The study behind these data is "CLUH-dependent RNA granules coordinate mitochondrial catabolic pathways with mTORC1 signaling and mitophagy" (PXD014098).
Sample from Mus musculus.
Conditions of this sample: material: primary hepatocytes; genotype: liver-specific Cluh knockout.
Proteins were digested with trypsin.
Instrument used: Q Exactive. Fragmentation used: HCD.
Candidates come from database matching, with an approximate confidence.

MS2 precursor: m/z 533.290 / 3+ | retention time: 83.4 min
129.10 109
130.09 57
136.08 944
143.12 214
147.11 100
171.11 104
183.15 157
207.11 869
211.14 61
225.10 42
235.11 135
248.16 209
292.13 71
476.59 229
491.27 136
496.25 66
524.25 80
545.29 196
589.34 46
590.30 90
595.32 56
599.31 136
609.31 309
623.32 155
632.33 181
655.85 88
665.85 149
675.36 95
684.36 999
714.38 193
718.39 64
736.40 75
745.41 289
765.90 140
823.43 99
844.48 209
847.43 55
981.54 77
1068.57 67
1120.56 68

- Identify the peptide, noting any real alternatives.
  VAPLGAELQ(+0.98)ESARQK (98%)

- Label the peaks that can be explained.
  129.10: y1-H2O; 130.09: y1-NH3; 143.12: a2; 147.11: y1; 171.11: b2; 476.59: y13+++; 589.34: y5; 609.31: y11++; 665.85: y12++; 714.38: y13++; 718.39: y6; 847.43: y7